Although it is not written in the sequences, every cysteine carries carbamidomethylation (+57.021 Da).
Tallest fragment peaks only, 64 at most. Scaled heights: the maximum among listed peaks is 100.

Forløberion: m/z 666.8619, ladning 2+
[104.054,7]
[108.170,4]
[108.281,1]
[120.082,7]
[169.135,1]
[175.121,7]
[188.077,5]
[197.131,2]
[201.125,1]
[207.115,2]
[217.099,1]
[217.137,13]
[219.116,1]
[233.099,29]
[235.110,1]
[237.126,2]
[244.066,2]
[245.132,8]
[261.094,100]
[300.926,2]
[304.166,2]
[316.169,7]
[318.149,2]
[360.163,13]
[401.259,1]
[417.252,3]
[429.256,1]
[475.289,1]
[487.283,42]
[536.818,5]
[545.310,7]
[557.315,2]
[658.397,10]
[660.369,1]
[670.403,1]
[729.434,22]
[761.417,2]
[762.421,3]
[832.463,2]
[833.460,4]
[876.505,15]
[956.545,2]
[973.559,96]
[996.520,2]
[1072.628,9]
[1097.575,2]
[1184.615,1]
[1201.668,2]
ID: MEVPFALQLER [high]
Mods: none | Monoisotopic mass: 1331.6908 Da | Error: +13.9 ppm | Intensity explained: 90% | Neutral mass: 1331.709 Da
Peaks accounted for:
104.054 → immonium M
120.082 → immonium F
169.135 → int VP-CO
175.121 → y1
197.131 → int VP
217.137 → int PF-CO
219.116 → int FA
233.099 → a2
245.132 → int PF
261.094 → b2
304.166 → y2
316.169 → int PFA
360.163 → b3
417.252 → y3
429.256 → int PFAL
487.283 → y8 2+
536.818 → y9 2+
545.310 → y4
557.315 → int PFALQ
658.397 → y5
670.403 → int PFALQL
729.434 → y6
876.505 → y7
973.559 → y8
1072.628 → y9
1201.668 → y10

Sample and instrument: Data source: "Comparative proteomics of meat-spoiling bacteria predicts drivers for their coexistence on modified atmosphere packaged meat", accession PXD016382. The sample: material: bacterial cells; medium: meat simulation medium; time: exponential growth phase. The sample was digested using trypsin. Spectra from Q Exactive HF-X, fragmentation method HCD.